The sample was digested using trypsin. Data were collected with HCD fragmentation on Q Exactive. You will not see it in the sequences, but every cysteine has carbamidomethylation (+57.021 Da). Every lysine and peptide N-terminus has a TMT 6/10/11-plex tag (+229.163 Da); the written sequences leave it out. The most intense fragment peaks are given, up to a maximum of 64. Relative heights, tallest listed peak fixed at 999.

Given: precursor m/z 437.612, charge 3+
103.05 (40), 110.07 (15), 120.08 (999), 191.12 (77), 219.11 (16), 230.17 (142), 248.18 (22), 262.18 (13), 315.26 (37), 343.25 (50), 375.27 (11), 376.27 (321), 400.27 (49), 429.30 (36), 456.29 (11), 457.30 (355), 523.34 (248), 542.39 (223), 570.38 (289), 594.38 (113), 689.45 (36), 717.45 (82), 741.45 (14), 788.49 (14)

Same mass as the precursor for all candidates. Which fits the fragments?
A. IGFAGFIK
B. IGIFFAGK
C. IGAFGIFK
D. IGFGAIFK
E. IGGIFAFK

E (IGGIFAFK). Matched fragment ions of the b and y series: 3 for A, 3 for B, 6 for C, 6 for D and 11 for E.

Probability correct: 99%
Annotation:
ion	m/z
y1	376.27
y2	523.34
y2 2+	262.18
y3	594.38
y4	741.45
b1	343.25
b2	400.27
b3	457.30
b4	570.38
b5	717.45
b6	788.49
a1	315.26
a3	429.30
a4	542.39
a5	689.45
int. FA-CO	191.12
int. FA	219.11
imm(F)	120.08
cleaved tag	230.17